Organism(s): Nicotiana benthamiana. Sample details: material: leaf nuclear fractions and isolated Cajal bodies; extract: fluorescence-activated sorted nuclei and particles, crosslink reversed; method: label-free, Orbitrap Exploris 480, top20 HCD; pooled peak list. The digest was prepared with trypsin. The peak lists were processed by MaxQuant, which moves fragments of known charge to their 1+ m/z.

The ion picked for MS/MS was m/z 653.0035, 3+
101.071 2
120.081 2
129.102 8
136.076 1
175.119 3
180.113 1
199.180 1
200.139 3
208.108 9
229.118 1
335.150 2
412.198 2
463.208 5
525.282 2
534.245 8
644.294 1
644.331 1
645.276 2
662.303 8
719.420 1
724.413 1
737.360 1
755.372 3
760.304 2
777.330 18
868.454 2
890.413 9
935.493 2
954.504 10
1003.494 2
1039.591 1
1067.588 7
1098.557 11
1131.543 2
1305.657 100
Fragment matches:
101.071: imm. Q
175.119: y1
200.139: b2
335.150: y2
412.198: internal-PWQ
463.208: y3
525.282: internal-PWQL
534.245: y4
645.276: y5-NH3
662.303: y5
724.413: b6
755.372: internal-PWQLTE
760.304: y6-NH3
777.330: y6
890.413: y7
954.504: b8
1003.494: y8
1039.591: a9
1067.588: b9
Candidates:
  AKPWQLTEILDQAQC[Carbamidomethyl]R [99%]
PTMs: carbamidomethylation on C15
Elemental formula: C85H137N25O26S
Precursor mass error: -0.0 ppm
Share of listed intensity explained: 38%
Bond coverage: 10 of 15
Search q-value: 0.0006
Precursor neutral mass: 1955.989 Da